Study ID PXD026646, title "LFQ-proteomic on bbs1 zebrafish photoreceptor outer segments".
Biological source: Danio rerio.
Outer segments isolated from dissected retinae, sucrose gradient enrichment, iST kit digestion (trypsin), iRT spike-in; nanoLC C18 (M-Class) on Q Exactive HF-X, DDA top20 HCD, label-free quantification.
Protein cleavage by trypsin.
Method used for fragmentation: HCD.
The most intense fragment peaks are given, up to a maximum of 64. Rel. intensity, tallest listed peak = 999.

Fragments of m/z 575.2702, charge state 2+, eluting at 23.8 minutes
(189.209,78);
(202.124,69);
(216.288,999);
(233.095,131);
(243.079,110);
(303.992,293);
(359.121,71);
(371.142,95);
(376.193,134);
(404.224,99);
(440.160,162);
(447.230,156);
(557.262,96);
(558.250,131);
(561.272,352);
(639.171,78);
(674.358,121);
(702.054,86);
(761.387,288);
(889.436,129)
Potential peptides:
1) EMQSLNASGGR - almost certain
Elemental formula: C44H76N16O18S; Calculated mass: 1148.5244 Da; Mass error: +1.2 ppm; Intensity explained: 35%; Bond coverage: 5 of 10; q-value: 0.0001; Precursor neutral mass: 1148.526 Da; Residues whose order the peaks leave open: E1-Q3, S8-R11
Identified fragments:
233.095	a2
243.079	b2-H2O
376.193	y4
447.230	y5
561.272	y6
674.358	y7
761.387	y8